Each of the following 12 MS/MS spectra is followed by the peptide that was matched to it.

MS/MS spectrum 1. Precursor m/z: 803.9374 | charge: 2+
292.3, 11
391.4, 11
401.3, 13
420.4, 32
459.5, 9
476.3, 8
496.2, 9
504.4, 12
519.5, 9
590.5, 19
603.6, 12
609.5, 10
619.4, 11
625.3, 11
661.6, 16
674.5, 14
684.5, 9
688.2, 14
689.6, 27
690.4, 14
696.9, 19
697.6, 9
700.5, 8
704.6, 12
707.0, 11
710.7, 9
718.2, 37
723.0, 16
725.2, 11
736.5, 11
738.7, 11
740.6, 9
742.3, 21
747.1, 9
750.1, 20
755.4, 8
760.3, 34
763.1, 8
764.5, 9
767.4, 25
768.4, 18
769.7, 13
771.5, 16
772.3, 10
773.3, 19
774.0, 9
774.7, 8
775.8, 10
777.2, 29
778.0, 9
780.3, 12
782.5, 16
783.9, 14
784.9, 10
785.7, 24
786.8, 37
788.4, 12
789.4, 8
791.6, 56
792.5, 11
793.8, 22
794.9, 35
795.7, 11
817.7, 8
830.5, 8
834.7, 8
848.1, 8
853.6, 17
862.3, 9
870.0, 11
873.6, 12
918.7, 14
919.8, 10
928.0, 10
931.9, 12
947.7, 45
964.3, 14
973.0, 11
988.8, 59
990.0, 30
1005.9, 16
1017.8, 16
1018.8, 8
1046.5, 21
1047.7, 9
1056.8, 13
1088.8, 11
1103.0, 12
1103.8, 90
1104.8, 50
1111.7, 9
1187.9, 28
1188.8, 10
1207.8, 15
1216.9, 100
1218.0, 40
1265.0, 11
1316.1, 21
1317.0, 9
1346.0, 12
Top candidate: YGAVLDGEIVAVSVSK [very strong, 99%]
Annotation: 292.3 -> b3 | 391.4 -> b4 | 420.4 -> y4 | 504.4 -> b5 | 519.5 -> y5 | 590.5 -> y6 | 619.4 -> b6 | 689.6 -> y7 | 690.4 -> y7 iso1 | 785.7 -> y8-17 | 794.9 -> p-18^2 | 918.7 -> b9 | 919.8 -> b9 iso1 | 931.9 -> y9 | 988.8 -> y10 | 990.0 -> y10 iso1 | 1017.8 -> b10 | 1018.8 -> b10 iso1 | 1088.8 -> b11 | 1103.8 -> y11 | 1104.8 -> y11 iso1 | 1187.9 -> b12 | 1188.8 -> b12 iso1 | 1216.9 -> y12 | 1218.0 -> y12 iso1 | 1316.1 -> y13 | 1317.0 -> y13 iso1

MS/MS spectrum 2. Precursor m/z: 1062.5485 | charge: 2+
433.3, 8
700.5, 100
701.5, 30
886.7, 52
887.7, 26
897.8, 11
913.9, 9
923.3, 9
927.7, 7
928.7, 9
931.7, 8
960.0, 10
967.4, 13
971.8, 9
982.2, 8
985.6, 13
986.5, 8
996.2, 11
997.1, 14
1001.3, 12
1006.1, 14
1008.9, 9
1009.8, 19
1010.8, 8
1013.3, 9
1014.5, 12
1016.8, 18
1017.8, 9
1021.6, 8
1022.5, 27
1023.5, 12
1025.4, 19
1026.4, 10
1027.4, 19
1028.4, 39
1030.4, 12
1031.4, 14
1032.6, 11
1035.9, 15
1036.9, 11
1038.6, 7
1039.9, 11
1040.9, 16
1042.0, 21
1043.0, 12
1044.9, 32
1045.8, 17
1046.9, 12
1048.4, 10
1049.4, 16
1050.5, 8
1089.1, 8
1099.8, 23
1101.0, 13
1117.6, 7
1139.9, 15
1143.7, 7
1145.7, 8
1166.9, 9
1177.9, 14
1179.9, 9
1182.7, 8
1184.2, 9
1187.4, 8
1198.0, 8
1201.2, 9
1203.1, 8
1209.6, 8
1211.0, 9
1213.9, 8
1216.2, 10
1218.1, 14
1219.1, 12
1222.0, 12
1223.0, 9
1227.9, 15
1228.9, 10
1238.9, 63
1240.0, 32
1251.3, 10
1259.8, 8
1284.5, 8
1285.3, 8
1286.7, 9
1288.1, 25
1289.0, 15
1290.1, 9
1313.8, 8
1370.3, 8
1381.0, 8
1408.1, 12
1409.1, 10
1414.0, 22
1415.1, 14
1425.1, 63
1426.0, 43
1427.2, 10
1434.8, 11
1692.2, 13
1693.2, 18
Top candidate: AQIVAEVWQNVWPAVEER [strong, 90%]
Annotation: 433.3 -> y3 | 700.5 -> y6 | 701.5 -> y6 iso1 | 886.7 -> y7 | 887.7 -> y7 iso1 | 897.8 -> b8 | 1027.4 -> y17^2 | 1099.8 -> y9 | 1101.0 -> y9 iso1 | 1139.9 -> b10 | 1222.0 -> b11-17 | 1223.0 -> b11-17 iso1 | 1227.9 -> y10 | 1228.9 -> y10 iso1 | 1238.9 -> b11 | 1240.0 -> b11 iso1 | 1414.0 -> y11 | 1415.1 -> y11 iso1 | 1425.1 -> b12 | 1426.0 -> b12 iso1 | 1692.2 -> b15

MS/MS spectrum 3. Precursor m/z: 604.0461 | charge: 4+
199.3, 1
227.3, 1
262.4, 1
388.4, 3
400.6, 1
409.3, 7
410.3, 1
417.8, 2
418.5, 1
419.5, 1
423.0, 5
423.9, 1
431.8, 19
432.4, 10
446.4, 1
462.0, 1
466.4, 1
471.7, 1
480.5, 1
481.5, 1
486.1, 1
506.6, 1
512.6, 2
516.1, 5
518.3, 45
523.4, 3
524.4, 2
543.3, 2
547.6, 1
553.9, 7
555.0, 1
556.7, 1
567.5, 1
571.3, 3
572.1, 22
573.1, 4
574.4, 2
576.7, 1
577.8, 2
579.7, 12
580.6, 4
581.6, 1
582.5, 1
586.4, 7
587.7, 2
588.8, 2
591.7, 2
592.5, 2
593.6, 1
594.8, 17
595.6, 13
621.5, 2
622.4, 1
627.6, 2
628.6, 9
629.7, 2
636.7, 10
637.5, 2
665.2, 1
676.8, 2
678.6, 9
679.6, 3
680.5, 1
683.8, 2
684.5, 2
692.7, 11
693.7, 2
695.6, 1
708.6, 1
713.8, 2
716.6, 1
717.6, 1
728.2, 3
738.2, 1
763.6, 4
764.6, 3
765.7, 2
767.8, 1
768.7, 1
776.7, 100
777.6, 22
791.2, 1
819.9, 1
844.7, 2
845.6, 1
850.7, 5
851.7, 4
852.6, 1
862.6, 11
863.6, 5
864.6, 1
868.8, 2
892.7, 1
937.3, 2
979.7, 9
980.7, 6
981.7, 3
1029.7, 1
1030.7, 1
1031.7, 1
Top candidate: AIHVEQPSPAQLGDFQGDPHNR [very strong, 99%]
Annotation: 388.4 -> b7^2 | 431.8 -> b8^2 | 518.3 -> y14^3 | 523.4 -> y4 | 572.1 -> y10^2 | 579.7 -> b11^2 or y16^3 | 628.6 -> y11^2 | 636.7 -> b12^2 | 678.6 -> b6 | 679.6 -> b6 iso1 | 692.7 -> y12^2 | 776.7 -> y14^2 | 862.6 -> b8 | 863.6 -> b8 iso1

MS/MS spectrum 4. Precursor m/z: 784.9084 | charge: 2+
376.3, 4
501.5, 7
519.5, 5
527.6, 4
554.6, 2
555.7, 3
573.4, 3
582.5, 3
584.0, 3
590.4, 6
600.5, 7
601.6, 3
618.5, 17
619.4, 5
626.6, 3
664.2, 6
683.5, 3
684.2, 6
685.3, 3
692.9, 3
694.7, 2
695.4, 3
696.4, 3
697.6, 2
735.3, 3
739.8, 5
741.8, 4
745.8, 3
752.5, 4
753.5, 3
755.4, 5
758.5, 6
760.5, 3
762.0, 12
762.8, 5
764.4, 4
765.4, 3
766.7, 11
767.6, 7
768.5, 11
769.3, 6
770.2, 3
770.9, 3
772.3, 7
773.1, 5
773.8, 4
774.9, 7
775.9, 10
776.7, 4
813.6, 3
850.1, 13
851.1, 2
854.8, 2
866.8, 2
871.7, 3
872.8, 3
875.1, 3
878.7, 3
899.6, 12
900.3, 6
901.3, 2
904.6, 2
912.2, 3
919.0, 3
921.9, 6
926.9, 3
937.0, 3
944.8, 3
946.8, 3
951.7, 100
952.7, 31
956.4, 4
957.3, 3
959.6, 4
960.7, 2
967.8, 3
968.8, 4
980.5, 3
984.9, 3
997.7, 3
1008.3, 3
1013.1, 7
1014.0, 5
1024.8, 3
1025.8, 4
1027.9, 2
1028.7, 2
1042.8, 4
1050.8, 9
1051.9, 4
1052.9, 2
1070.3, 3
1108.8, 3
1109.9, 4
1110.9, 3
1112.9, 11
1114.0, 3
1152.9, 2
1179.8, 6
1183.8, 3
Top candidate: ELFEVPFYQAVAR [strong, 90%]
Annotation: 501.5 -> b4-18 | 519.5 -> b4 | 600.5 -> b5-18 | 601.6 -> b5-18 iso1 | 618.5 -> b5 | 619.4 -> b5 iso1 | 775.9 -> p-18^2 | 951.7 -> y8 | 952.7 -> y8 iso1 | 1025.8 -> b8 | 1050.8 -> y9 | 1051.9 -> y9 iso1 | 1179.8 -> y10

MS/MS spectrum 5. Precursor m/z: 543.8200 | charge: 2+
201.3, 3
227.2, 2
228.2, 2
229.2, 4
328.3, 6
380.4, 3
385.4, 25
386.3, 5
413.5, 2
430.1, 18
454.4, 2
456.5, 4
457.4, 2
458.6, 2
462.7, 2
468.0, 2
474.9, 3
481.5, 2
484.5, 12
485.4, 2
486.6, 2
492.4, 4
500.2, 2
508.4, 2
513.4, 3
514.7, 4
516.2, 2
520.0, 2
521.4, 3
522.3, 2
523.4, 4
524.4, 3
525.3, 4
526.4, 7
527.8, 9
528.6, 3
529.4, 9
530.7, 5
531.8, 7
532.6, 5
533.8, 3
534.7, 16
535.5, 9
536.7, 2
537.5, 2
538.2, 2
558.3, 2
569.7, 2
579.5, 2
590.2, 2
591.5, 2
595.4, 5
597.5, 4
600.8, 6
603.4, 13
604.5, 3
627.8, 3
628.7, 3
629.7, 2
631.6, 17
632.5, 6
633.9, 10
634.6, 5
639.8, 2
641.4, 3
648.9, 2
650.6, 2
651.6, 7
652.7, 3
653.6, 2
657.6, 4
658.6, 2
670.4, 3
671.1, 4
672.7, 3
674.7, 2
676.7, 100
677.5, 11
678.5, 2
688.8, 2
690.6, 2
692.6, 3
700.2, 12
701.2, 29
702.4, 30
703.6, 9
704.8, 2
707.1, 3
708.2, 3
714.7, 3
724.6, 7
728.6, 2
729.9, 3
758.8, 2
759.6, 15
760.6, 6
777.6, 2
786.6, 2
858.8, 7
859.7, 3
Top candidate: DIVQFVPLR [very strong, 98%]
Annotation: 201.3 -> a2 | 229.2 -> b2 | 328.3 -> b3 | 385.4 -> y3 | 386.3 -> y3 iso1 | 430.1 -> y7^2 | 484.5 -> y4 | 485.4 -> y4 iso1 | 603.4 -> b5 | 604.5 -> b5 iso1 | 631.6 -> y5 | 632.5 -> y5 iso1 | 702.4 -> b6 | 703.6 -> b6 iso1 | 759.6 -> y6 | 760.6 -> y6 iso1

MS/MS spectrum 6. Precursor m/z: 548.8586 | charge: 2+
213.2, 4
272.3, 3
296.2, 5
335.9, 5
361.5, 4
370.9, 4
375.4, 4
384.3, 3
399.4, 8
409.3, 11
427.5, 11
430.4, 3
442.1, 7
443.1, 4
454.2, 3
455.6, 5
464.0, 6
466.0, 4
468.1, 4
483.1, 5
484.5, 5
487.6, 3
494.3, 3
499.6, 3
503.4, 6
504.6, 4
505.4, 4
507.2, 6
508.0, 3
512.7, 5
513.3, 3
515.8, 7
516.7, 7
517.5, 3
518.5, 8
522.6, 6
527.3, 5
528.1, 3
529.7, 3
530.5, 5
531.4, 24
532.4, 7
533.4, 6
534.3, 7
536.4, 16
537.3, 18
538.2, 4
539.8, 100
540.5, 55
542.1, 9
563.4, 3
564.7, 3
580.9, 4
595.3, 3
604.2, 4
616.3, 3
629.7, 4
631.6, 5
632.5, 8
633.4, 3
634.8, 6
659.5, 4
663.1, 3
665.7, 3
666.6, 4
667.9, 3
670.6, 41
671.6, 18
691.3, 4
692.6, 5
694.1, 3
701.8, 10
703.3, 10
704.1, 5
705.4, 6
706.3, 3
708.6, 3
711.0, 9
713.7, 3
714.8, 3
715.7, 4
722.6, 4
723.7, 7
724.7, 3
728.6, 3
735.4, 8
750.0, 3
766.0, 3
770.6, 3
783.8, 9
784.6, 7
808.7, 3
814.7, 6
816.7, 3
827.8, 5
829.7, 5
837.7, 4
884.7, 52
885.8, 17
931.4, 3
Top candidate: VLTLPLVSVR [strong, 90%]
Annotation: 361.5 -> y3 | 399.4 -> a4 | 409.3 -> b4-18 | 427.5 -> b4 | 539.8 -> p-18^2 | 670.6 -> y6 | 671.6 -> y6 iso1 | 783.8 -> y7 | 884.7 -> y8 | 885.8 -> y8 iso1

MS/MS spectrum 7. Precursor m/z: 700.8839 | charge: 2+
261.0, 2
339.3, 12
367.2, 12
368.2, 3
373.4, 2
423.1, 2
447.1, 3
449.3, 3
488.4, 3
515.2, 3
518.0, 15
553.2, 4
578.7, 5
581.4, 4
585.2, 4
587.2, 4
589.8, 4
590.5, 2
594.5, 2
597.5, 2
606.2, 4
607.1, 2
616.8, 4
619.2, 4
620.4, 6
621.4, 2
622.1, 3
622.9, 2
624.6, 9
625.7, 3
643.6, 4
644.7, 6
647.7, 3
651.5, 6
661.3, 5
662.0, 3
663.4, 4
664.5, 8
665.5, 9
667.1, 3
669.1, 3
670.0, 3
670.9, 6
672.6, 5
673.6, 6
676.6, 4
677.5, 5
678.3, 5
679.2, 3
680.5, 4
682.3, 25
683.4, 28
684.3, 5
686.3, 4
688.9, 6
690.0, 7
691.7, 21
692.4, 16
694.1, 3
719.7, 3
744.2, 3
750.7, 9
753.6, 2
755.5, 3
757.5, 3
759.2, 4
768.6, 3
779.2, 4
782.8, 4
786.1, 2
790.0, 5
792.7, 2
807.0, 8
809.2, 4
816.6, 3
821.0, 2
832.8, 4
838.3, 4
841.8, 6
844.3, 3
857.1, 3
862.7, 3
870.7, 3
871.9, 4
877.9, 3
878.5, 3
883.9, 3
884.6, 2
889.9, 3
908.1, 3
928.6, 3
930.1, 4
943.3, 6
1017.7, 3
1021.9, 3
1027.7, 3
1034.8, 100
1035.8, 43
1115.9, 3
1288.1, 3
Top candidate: [Gln->pyro-Glu]-QVGVPSMVVFLNK [strong, 85%]
Annotation: 339.3 -> a4 | 367.2 -> b4 | 368.2 -> b4 iso1 | 518.0 -> y9^2 | 620.4 -> y5 | 621.4 -> y5 iso1 | 664.5 -> b7-18 | 665.5 -> b7-17 | 682.3 -> b7 | 691.7 -> p-18^2 | 1034.8 -> y9 | 1035.8 -> y9 iso1

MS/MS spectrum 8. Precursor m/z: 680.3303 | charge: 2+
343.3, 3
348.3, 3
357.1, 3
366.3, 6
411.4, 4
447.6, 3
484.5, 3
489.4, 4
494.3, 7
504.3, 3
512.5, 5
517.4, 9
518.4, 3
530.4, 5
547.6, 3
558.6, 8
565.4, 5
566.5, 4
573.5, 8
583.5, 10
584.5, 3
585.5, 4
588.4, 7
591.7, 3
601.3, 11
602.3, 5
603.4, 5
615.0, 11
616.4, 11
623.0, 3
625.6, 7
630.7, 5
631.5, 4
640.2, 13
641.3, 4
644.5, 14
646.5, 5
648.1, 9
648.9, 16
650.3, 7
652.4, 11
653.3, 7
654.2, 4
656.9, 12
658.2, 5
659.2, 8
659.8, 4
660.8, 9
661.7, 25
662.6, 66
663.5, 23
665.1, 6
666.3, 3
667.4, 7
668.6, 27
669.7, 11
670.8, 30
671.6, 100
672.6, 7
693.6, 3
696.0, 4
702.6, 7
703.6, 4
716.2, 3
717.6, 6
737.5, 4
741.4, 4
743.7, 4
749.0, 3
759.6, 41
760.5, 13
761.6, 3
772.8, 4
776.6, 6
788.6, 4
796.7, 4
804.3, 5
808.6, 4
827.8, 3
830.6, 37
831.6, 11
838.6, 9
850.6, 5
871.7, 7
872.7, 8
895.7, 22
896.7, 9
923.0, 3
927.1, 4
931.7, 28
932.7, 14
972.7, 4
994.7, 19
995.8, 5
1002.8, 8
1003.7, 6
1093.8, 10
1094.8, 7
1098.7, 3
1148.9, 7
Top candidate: EDLATAGNADNLR [very strong, 99%]
Annotation: 411.4 -> b4-18 | 512.5 -> b5-18 | 517.4 -> y4 | 518.4 -> y4 iso1 | 530.4 -> b5 | 558.6 -> y11^2 | 583.5 -> b6-18 | 584.5 -> b6-18 iso1 | 588.4 -> y5 | 601.3 -> b6 | 602.3 -> b6 iso1 | 671.6 -> p-18^2 | 702.6 -> y6 | 703.6 -> y6 iso1 | 759.6 -> y7 | 760.5 -> y7 iso1 | 830.6 -> y8 | 831.6 -> y8 iso1 | 931.7 -> y9 | 932.7 -> y9 iso1 | 1002.8 -> y10 | 1003.7 -> y10 iso1

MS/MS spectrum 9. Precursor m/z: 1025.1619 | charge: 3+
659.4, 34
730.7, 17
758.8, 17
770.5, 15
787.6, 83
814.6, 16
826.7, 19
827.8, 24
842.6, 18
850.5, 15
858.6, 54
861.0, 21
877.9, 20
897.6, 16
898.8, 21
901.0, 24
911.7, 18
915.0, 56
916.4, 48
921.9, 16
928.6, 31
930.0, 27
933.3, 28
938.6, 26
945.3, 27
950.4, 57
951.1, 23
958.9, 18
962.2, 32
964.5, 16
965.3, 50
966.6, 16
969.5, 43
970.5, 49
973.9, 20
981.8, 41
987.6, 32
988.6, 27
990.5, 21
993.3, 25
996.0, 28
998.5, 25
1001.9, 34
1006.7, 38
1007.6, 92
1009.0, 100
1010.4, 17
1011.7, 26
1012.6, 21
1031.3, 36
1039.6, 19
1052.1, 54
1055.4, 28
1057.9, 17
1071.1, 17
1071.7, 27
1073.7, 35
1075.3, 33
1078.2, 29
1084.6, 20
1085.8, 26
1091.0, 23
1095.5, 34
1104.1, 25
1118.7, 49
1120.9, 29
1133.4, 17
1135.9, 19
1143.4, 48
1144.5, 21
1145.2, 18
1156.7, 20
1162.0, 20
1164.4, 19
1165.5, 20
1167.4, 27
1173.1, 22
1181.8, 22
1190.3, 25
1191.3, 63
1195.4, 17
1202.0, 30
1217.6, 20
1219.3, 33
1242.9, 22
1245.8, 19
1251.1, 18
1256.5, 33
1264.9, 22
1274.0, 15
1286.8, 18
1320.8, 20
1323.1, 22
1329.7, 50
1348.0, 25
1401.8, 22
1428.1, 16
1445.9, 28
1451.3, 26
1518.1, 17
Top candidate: EEGQEPDAFELTVAQALSELEGANQELR [strong, 90%]
Annotation: 659.4 -> y5 | 758.8 -> b14^2 | 787.6 -> y7 | 858.6 -> b16^2 | 915.0 -> y17^2 or b17^2 | 916.4 -> y8 | 1145.2 -> y21^2 | 1245.8 -> y11 or b11 | 1251.1 -> y23^2

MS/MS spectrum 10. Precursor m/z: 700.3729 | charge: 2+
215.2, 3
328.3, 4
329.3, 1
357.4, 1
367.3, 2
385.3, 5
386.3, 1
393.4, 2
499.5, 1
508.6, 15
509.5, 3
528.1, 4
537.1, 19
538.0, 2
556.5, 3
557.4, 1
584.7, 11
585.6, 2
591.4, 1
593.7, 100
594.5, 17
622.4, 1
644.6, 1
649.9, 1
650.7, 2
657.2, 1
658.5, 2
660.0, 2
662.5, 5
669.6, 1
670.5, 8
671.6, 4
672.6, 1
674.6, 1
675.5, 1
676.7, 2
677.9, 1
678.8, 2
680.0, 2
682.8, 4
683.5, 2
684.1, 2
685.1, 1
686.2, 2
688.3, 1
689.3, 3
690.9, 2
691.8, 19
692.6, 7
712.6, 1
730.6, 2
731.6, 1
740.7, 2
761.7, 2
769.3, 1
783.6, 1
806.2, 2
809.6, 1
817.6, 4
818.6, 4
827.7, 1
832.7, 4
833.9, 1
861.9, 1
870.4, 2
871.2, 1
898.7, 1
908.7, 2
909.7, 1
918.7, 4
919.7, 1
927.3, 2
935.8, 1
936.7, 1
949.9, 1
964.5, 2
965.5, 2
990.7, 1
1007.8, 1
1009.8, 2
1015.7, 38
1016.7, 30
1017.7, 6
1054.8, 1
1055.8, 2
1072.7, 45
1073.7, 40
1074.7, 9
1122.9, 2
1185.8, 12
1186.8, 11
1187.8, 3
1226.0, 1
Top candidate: TLLGPTFNYFAR [very strong, 99%]
Annotation: 215.2 -> b2 | 328.3 -> b3 | 385.3 -> b4 | 386.3 -> b4 iso1 | 393.4 -> y3 | 508.6 -> y8^2 | 537.1 -> y9^2 | 556.5 -> y4 | 557.4 -> y4 iso1 | 584.7 -> y10-18^2 | 593.7 -> y10^2 | 670.5 -> y5 | 671.6 -> y5 iso1 | 691.8 -> p-18^2 | 817.6 -> y6 | 918.7 -> y7 | 919.7 -> y7 iso1 | 1015.7 -> y8 | 1016.7 -> y8 iso1 | 1072.7 -> y9 | 1185.8 -> y10 | 1186.8 -> y10 iso1

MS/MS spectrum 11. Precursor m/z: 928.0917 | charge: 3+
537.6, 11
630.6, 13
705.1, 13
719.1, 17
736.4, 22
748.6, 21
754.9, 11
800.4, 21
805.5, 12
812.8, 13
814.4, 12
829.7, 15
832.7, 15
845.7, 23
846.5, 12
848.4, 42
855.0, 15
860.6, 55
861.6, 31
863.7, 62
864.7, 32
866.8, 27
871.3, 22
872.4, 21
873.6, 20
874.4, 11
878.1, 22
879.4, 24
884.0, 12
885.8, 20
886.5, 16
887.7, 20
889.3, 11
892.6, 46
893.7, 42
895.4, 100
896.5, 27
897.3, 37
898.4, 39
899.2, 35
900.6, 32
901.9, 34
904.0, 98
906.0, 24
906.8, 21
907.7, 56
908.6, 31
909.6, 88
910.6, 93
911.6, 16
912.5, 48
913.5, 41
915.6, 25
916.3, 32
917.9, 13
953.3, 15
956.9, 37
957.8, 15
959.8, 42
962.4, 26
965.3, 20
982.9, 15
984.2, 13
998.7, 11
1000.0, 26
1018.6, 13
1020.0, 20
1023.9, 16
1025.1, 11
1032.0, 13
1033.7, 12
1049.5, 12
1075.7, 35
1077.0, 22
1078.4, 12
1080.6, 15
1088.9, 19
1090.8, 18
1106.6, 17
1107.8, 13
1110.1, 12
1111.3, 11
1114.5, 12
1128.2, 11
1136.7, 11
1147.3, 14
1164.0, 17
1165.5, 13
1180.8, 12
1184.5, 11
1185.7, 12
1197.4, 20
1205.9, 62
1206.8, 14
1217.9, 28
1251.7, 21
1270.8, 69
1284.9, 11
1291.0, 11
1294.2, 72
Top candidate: VPPNKAEGAGGEAEEEEEVDDTGVEPK [strong, 90%]
Annotation: 630.6 -> y6 | 719.1 -> b15^2 | 848.4 -> b17^2 | 860.6 -> y8 | 861.6 -> y8 iso1 | 895.4 -> y26^3 | 912.5 -> b18^2 | 959.8 -> y9 | 962.4 -> b19^2 | 1088.9 -> y21^2 or y10 | 1205.9 -> b24^2 | 1217.9 -> y11

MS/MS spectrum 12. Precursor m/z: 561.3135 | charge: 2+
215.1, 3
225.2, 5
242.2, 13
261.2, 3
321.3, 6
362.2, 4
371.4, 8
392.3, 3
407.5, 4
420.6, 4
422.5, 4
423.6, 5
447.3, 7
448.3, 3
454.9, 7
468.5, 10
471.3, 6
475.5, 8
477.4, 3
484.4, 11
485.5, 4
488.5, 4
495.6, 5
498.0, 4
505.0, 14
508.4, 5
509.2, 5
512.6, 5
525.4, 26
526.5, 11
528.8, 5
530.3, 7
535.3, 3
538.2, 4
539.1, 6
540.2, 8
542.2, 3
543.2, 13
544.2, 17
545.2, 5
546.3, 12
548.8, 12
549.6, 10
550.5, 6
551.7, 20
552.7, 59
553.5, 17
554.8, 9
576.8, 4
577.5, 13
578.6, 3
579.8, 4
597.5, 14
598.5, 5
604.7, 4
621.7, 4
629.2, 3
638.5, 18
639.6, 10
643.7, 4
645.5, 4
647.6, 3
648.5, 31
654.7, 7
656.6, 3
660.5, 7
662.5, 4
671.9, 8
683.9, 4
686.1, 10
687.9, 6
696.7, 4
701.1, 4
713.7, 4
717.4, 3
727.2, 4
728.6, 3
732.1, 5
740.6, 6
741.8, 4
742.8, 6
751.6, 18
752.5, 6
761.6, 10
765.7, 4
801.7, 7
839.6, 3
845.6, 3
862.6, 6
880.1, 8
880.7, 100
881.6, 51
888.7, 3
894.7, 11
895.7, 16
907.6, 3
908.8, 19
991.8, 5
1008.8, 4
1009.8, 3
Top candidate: IQELLGFSSK [very strong, 99%]
Annotation: 225.2 -> b2-17 | 242.2 -> b2 | 321.3 -> y3 | 371.4 -> b3 | 468.5 -> y4 | 484.4 -> b4 | 485.5 -> b4 iso1 | 505.0 -> y9^2 | 508.4 -> y5-17 | 525.4 -> y5 | 526.5 -> y5 iso1 | 552.7 -> p-18^2 | 597.5 -> b5 | 598.5 -> b5 iso1 | 638.5 -> y6 | 639.6 -> y6 iso1 | 751.6 -> y7 | 752.5 -> y7 iso1 | 801.7 -> b7 | 862.6 -> y8-18 | 880.7 -> y8 | 881.6 -> y8 iso1 | 888.7 -> b8

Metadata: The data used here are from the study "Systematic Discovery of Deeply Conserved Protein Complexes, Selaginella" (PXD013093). The biological material was derived from Selaginella moellendorffii. Cleavage enzyme: trypsin. The spectra were recorded on Orbitrap Fusion Lumos. Low-resolution MS/MS; allow 0.5 m/z on fragment masses.